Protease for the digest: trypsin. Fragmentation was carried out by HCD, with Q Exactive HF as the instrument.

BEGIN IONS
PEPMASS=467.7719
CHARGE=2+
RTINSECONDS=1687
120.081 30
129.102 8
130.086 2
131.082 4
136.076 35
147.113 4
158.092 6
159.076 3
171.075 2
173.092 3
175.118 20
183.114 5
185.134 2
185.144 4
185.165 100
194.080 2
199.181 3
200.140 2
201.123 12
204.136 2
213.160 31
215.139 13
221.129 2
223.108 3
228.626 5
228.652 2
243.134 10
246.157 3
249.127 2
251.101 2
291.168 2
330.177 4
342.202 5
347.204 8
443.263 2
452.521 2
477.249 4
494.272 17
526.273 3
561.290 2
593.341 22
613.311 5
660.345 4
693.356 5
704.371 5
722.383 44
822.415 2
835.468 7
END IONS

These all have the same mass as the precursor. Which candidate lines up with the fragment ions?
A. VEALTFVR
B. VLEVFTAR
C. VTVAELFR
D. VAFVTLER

It is B, VLEVFTAR. Ion types: b and y; matched: 2 for A, 9 for B, 3 for C and 2 for D.

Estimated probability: 0.99
Interpreted peaks: {"175.118": "y1", "246.157": "y2", "347.204": "y3", "494.272": "y4", "593.341": "y5", "722.383": "y6", "835.468": "y7", "213.160": "b2", "342.202": "b3", "158.092": "y1-NH3", "330.177": "y3-NH3", "477.249": "y4-NH3", "704.371": "y6-H2O", "185.165": "a2", "173.092": "TA internal", "215.139": "LE-CO internal", "243.134": "LE internal", "120.081": "imm(F)"}